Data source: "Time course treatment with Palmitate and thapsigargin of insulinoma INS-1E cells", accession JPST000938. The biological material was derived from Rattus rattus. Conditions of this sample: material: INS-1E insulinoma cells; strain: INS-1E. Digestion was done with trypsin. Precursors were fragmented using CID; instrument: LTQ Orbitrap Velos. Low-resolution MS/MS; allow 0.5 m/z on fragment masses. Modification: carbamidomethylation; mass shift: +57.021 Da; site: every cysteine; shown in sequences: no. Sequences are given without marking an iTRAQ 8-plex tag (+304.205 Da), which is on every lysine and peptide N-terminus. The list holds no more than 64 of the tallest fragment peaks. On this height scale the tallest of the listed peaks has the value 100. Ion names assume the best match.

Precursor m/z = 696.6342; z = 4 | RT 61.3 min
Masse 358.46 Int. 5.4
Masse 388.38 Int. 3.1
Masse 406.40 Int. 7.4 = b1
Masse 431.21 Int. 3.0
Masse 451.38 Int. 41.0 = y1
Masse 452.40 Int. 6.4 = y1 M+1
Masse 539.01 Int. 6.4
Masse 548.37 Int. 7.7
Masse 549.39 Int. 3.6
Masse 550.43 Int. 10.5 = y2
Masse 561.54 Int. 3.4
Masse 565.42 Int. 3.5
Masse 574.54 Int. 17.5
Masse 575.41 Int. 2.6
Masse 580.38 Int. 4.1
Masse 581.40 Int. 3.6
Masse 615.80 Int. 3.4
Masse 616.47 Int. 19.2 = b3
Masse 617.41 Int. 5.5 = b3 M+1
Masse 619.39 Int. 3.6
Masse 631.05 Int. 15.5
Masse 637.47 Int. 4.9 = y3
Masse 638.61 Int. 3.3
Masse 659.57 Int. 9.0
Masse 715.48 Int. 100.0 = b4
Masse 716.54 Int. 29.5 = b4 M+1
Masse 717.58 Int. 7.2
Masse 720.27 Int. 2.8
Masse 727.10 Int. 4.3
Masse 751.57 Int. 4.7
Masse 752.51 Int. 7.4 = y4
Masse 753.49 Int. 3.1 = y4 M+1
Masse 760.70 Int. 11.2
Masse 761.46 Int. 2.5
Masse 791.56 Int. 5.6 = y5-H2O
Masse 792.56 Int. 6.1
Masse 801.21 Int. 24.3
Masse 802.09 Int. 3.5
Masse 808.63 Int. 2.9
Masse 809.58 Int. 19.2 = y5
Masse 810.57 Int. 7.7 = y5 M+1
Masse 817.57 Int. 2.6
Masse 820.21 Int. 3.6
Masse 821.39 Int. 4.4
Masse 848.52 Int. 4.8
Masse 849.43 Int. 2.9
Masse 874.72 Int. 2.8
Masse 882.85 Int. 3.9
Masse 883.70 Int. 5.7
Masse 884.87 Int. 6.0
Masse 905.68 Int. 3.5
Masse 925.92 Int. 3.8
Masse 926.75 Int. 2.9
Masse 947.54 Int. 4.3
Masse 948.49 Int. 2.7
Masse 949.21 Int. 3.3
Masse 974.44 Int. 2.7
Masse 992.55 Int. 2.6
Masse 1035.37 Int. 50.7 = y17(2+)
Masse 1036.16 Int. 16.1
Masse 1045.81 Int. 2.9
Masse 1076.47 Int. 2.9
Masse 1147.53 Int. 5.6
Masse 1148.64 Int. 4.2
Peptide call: TPLVPGFECSGIVEALGDSVK - high
PTMs: only the fixed ones | Error: +1.5 ppm | Precursor neutral mass: 2782.508 Da | Stretches of unproven order: P2-L3, P5-L16